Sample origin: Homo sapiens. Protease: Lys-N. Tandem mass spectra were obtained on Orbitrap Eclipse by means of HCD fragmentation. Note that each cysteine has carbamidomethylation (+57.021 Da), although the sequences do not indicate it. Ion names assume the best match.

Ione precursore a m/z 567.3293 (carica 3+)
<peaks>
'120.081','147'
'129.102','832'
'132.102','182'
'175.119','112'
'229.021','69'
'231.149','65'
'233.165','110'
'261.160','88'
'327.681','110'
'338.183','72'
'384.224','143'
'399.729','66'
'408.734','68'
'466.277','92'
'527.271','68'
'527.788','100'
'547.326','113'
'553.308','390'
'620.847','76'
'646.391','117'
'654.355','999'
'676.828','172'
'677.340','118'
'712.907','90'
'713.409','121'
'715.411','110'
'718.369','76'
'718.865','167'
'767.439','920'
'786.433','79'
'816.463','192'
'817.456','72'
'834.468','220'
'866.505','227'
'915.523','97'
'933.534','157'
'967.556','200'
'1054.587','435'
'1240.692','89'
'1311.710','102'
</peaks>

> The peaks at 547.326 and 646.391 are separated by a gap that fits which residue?
gap=99.065; residue=valine (V); residue mass=99.068

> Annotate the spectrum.
y1 +R = 175.119, y2 +Y = 338.183, y3 +K = 466.277, y4 +S = 553.308, y5 +T = 654.355, y5^2 = 327.681, y6 +L = 767.439, y6^2 = 384.224, y7 +V = 866.505, y8 +T = 967.556, y9 +S = 1054.587, y11 +SV = 1240.692, y11^2 = 620.847, y12 +A = 1311.710, y13^2 +L = 712.907, y14^2 +F = 786.433, b5 = 547.326, b6 +V = 646.391, b8 +ST = 834.468, b9 +V = 933.534, b7-18 = 715.411, b8-18 = 816.463, b8-18^2 = 408.734, b9-18 = 915.523, FL-28 internal = 233.165, FL internal = 261.160, imm. F = 120.081, y13^2 isotope = 713.409

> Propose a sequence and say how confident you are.
KFLASVSTVLTSKYR
Posterior probability: 99%